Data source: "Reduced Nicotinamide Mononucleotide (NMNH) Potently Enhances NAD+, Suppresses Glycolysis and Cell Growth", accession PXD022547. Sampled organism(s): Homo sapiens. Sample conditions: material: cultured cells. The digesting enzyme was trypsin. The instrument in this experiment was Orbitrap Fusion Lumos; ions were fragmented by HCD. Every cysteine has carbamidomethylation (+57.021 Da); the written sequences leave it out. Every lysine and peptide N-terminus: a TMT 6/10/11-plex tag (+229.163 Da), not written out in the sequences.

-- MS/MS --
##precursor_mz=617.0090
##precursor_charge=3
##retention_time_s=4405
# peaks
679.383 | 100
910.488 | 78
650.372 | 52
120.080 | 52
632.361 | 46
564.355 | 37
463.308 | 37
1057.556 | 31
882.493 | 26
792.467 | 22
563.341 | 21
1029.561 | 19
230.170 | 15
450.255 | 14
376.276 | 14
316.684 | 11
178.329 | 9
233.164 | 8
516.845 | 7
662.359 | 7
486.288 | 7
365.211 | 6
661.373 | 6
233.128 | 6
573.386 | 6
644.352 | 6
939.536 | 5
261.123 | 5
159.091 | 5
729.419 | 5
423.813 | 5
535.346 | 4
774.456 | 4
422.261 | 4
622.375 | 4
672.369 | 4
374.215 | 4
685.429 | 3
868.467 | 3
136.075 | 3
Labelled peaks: 376.28 -> y1 +K | 463.31 -> y2 +S | 564.36 -> y3 +T | 679.38 -> y4 +N[+0.9840] | 792.47 -> y5 +I | 939.54 -> y6 +F | 450.26 -> b2 +GY | 563.34 -> b3 +I | 650.37 -> b4 +S | 910.49 -> b6 +PY | 1057.56 -> b7 +F | 661.37 -> y4-H2O | 662.36 -> y4-NH3 | 774.46 -> y5-H2O | 632.36 -> b4-H2O | 729.42 -> b5-H2O | 422.26 -> a2 | 535.35 -> a3 | 622.38 -> a4 | 882.49 -> a6 | 1029.56 -> a7 | 233.13 -> internal PY-CO | 261.12 -> internal PY | 120.08 -> immonium F | 136.08 -> immonium Y | 230.17 -> whole tag
Candidates:
#1 GYISPYFIN[+0.9840]TSK, 0.99
Molecular formula: C82[13C]8H135N15[15N]2O24; Monoisotopic mass: 1848.0075 Da; Error: -1.3 ppm; Explained intensity: 88%; Organism: Homo sapiens; Neutral mass: 1848.005 Da; Stretches of unproven order: G1-Y2, P5-Y6